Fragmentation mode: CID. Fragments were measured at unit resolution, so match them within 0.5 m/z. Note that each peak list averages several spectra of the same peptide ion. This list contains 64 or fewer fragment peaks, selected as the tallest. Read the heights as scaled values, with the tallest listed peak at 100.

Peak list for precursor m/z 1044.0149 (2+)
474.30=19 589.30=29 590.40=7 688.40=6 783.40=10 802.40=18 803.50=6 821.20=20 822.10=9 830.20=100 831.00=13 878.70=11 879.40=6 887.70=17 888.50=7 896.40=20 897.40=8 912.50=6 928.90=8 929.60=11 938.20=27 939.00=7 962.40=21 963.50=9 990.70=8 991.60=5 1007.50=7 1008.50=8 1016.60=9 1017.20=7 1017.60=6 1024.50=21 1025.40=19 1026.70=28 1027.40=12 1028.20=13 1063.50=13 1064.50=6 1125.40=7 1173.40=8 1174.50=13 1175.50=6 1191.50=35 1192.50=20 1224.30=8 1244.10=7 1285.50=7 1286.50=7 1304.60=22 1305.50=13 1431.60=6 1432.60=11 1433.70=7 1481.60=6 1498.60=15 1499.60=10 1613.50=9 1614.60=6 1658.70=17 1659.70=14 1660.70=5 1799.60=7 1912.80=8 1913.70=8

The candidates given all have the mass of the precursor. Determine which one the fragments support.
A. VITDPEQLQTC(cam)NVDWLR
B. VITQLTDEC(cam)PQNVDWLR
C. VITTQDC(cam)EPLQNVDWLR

Option A.

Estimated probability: 0.99
Matched peaks: 474.30 is y3+, 589.30 is y4+, 590.40 is y4+ 13C, 688.40 is y5+, 783.40 is b7+, 802.40 is y6+, 803.50 is y6+ 13C, 830.20 is y13++, 879.40 is b8-NH3+, 887.70 is y14++, 896.40 is b8+, 897.40 is b8+ 13C, 928.90 is y15-H2O++, 938.20 is y15++, 962.40 is y7+, 963.50 is y7+ 13C, 1007.50 is b9-NH3+, 1024.50 is b9+, 1063.50 is y8+, 1064.50 is y8+ 13C, 1125.40 is b10+, 1174.50 is y9-NH3+, 1175.50 is y9-NH3+ 13C, 1191.50 is y9+, 1192.50 is y9+ 13C, 1285.50 is b11+, 1304.60 is y10+, 1305.50 is y10+ 13C, 1432.60 is y11+, 1433.70 is y11+ 13C, 1481.60 is b13-NH3+, 1498.60 is b13+, 1499.60 is b13+ 13C, 1658.70 is y13+, 1659.70 is y13+ 13C, 1912.80 is b16+, 1913.70 is b16+ 13C